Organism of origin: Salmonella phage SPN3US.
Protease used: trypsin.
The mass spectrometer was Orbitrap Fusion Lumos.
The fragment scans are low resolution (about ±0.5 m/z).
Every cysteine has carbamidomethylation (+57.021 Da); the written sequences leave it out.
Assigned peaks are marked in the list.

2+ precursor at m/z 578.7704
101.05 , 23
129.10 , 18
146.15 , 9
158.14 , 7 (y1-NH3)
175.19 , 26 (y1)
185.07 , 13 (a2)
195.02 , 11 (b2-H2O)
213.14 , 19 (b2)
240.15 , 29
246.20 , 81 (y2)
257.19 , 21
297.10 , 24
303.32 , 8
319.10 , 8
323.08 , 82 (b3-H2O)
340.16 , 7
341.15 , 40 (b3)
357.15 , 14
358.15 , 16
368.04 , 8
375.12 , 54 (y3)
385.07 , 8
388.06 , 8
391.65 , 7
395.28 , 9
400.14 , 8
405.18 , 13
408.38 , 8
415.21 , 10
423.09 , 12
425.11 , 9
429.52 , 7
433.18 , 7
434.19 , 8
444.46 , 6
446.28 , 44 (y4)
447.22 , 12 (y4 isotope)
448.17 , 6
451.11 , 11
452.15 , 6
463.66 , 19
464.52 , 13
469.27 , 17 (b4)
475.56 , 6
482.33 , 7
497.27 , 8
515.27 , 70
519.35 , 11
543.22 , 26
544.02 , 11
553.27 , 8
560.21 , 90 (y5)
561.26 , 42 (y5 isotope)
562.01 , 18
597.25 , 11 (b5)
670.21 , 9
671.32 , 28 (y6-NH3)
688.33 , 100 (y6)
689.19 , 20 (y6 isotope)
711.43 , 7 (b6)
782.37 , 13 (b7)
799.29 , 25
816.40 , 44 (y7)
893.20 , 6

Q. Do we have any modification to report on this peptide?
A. Yes, cyclisation to pyroglutamate on the N-terminus.

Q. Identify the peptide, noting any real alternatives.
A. (-17.03)-QTQQQNAEAR
P(correct): 0.99

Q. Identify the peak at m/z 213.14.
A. Identity of m/z 213.14: b2 - the first 2 residues (QT), charge 1+.